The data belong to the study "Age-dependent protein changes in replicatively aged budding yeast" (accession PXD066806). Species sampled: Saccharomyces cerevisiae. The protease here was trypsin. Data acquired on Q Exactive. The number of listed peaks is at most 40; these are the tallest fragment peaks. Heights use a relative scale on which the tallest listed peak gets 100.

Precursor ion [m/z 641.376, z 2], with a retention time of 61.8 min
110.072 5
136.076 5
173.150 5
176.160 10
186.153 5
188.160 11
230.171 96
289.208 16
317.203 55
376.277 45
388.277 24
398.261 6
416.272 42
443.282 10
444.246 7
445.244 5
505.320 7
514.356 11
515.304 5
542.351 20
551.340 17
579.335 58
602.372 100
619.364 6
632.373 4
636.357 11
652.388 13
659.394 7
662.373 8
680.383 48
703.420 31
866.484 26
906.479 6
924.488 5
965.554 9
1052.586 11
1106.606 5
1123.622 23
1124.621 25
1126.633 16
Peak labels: imm Y 136.076, tag ion 230.171, a1 289.208, b1 317.203, y1 376.277, a2 388.277, b2-H2O 398.261, b2 416.272, y2 505.320, a3 551.340, b3 579.335, y3 602.372, p-H2O++ 632.373, a4 652.388, b4-H2O 662.373, b4 680.383, y4 703.420, y5 866.484, b6 906.479, y6 965.554
Suggested sequence: [TMT6plex]-SVYTPEK[TMT6plex]
Chance of being right: 0.99
Chemical formula: C53[13C]8H98N10[15N]2O17 | Monoisotopic mass: 1280.7382 Da | Intensity explained: 75% | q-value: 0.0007 | From protein: ATP-dependent 6-phosphofructokinase subunit alpha (PFK1, P16861) | Organism: Saccharomyces cerevisiae | Observed mass: 1280.737 Da | Cleavage: one end was not made by the enzyme | Residues the ladder does not order: none